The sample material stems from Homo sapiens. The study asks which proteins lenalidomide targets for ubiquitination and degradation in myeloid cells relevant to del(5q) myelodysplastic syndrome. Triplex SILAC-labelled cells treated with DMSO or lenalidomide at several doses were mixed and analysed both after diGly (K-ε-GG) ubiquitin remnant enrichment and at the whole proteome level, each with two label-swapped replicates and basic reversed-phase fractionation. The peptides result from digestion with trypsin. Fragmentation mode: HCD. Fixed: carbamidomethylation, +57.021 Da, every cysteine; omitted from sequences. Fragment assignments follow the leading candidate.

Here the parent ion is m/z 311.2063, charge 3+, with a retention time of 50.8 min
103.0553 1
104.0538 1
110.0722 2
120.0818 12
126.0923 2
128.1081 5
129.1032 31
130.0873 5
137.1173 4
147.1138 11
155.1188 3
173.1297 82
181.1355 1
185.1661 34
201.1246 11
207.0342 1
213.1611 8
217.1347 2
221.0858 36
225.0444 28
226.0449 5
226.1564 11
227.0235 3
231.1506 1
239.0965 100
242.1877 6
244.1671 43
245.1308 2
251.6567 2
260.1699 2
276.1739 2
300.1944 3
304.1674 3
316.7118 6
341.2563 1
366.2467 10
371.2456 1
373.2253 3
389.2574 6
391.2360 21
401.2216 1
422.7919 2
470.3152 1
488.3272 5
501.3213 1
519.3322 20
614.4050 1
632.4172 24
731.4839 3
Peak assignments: 120.0818 -> Imm-F | 129.1032 -> y1-H2O | 130.0873 -> y1-NH3 | 147.1138 -> y1 | 173.1297 -> a2 | 185.1661 -> LV-CO internal | 201.1246 -> b2 | 213.1611 -> LV internal | 217.1347 -> FP-CO internal | 226.1564 -> y2-H2O | 242.1877 -> LK internal | 244.1671 -> y2 | 245.1308 -> FP internal | 251.6567 -> y4-NH3²⁺ | 260.1699 -> y4²⁺ | 276.1739 -> KF internal | 300.1944 -> b3 | 316.7118 -> y5²⁺ | 341.2563 -> VLK internal | 366.2467 -> y6²⁺ | 373.2253 -> y3-H2O | 389.2574 -> LKF internal | 391.2360 -> y3 | 422.7919 -> y7²⁺ | 488.3272 -> VLKF internal | 501.3213 -> y4-H2O | 519.3322 -> y4 | 632.4172 -> y5 | 731.4839 -> y6
ID: SLVLKFPK (prob. 0.99)
Modifications: none | Calculated mass: 930.5902 Da | Mass error: +7.3 ppm | Bond coverage: 7 of 7 | Stretches of unproven order: none